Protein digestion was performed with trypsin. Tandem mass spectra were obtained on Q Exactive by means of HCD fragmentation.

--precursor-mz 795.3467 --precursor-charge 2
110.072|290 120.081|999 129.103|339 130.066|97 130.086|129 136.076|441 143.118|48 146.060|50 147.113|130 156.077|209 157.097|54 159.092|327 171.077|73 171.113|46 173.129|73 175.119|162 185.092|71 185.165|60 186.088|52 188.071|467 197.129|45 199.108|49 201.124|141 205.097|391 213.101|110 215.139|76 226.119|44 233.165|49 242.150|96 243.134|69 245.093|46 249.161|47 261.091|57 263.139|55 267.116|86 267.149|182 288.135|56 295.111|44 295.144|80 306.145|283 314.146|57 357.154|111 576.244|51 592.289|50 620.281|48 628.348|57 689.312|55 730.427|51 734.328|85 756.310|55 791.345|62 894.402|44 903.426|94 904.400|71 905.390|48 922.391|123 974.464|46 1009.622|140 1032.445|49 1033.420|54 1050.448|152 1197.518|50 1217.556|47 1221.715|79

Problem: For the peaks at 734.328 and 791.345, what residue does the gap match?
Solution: The gap is 57.017, which matches glycine (G), residue mass 57.021.

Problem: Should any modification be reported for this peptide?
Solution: Negative.

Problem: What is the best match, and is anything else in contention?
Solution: FFTSHNGMQFSTW (prob. 0.99)

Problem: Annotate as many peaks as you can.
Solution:
110.072  imm. H
120.081  imm. F
159.092  imm. W
205.097  y1
267.149  a2
288.135  y2-H2O
295.144  b2
306.145  y2
592.289  a5
620.281  b5
734.328  b6
791.345  b7
922.391  b8
1032.445  b9-H2O
1033.420  b9-NH3
1050.448  b9
1197.518  b10